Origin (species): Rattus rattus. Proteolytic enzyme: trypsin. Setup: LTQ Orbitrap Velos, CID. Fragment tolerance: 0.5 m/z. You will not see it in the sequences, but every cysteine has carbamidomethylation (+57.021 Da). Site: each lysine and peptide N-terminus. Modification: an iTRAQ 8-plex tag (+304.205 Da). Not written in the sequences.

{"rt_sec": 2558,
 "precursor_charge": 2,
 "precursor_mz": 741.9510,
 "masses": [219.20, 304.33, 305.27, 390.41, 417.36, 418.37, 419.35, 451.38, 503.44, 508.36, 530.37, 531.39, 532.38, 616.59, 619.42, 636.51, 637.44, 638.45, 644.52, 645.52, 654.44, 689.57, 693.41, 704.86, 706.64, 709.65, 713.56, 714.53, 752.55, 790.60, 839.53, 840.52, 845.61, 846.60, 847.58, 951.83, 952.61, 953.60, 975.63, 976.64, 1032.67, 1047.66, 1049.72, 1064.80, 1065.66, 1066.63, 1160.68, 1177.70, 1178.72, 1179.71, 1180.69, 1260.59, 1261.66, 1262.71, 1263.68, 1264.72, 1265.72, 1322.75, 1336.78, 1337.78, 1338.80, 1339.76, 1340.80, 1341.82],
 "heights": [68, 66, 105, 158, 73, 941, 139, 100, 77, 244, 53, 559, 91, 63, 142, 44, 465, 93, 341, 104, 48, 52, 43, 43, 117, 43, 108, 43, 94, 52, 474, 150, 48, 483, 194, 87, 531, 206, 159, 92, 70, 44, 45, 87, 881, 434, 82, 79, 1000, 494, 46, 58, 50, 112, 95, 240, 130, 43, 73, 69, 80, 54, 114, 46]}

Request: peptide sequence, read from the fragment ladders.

The neutral mass is 1481.887 Da for the 2+ precursor at m/z 741.9510.

y ladder, read from the C-terminal end, beginning with water plus a proton (19.018):
y1 451.38: +432.36 = K(+304.21)
y2 508.36: +56.98 = G
y3 637.44: +129.08 = E
y4 752.55: +115.11 = D
y5 839.53: +86.98 = S
y6 952.61: +113.08 = L/I
y7 1065.66: +113.05 = L/I
Whole peptide (MH+) minus the last y ion: 417.23 = L/I with the terminal +304.21

b series, N-terminal end first, starting from the mass of a proton (1.007):
b1 418.37: +417.36 = L/I with the terminal +304.21
b2 531.39: +113.02 = L/I
b3 644.52: +113.13 = L/I
b5 846.60: +202.08 = a gap that fits A + M, or D + S, or T + T (order open)
b6 975.63: +129.03 = E
b7 1032.67: +57.04 = G
Subtract the last b ion from the whole peptide (MH+, less water): 432.21 = K(+304.21)

The matched peptide is IILSDEGK, calculated mass 1481.891 Da. The mass differences alone cannot distinguish L from I.

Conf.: high
Assignments:
390.41 → a1
418.37 → b1
419.35 → b1 M+1
451.38 → y1
503.44 → a2
508.36 → y2
531.39 → b2
532.38 → b2 M+1
616.59 → a3
619.42 → y3-18
637.44 → y3
638.45 → y3 M+1
644.52 → b3
645.52 → b3 M+1
713.56 → b4-18
752.55 → y4
839.53 → y5
840.52 → y5 M+1
846.60 → b5
847.58 → b5 M+1
952.61 → y6
953.60 → y6 M+1
975.63 → b6
976.64 → b6 M+1
1032.67 → b7
1047.66 → y7-18
1065.66 → y7
1066.63 → y7 M+1